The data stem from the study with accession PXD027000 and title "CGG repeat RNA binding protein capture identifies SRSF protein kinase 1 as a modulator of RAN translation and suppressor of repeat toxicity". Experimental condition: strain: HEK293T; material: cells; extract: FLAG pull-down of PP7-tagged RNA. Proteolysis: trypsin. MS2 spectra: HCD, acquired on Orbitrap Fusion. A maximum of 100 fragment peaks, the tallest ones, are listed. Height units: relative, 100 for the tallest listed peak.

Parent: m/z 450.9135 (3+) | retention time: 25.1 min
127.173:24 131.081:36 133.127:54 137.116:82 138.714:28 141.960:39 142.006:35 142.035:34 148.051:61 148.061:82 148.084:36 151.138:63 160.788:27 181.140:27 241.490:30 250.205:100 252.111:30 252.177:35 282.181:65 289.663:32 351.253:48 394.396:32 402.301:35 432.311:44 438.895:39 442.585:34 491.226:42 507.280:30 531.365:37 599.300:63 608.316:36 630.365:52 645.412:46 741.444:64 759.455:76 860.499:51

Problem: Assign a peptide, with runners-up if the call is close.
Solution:
1. K(+8)C(cam)GHTNNLR(+10)PK(+8) (high, 99%)

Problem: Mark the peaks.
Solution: 252.177 is y(2), 531.365 is y(4), 645.412 is y(5), 759.455 is y(6), 860.499 is y(7), 491.226 is b(4), 137.116 is y(1)-H2O, 599.300 is y(10)-NH3²⁺